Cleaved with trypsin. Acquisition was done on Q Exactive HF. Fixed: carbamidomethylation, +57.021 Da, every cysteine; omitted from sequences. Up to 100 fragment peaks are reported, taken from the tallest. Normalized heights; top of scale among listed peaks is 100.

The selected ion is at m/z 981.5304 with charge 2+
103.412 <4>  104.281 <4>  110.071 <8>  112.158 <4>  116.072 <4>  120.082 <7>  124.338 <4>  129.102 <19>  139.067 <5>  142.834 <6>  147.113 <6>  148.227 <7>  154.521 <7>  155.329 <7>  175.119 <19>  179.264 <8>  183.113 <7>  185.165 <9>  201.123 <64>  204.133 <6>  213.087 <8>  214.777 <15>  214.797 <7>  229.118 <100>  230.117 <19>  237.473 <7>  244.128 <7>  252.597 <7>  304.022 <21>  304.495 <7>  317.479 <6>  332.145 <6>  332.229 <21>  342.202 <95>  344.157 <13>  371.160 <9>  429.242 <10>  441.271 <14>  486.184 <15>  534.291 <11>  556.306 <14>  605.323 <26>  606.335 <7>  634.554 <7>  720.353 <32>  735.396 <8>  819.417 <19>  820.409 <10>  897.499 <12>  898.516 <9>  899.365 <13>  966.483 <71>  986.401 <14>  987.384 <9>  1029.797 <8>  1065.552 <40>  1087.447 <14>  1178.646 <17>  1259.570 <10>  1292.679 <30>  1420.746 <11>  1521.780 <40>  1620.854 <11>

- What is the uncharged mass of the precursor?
  By the relation M = (m/z − 1.00728) × 2, M is 1961.046 Da.

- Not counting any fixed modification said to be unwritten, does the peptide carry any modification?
  Nope.

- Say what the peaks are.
  147.113 (y1+), 204.133 (y2+), 332.229 (y3+), 534.291 (y5+), 605.323 (y6+), 720.353 (y7+), 819.417 (y8+), 966.483 (y9+), 1065.552 (y10+), 1178.646 (y11+), 1292.679 (y12+), 1420.746 (y13+), 1521.780 (y14+), 1620.854 (y15+), 229.118 (b2+), 342.202 (b3+), 441.271 (b4+), 897.499 (b8+), 129.102 (y1-H2O+), 429.242 (y4-H2O+), 201.123 (a2+), 244.128 (DK internal), 344.157 (TQN internal), 120.082 (imm F)

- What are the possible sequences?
  DILVTQNLVFVDASDKGK
Conf.: very strong

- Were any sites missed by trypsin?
  1 found, after K16.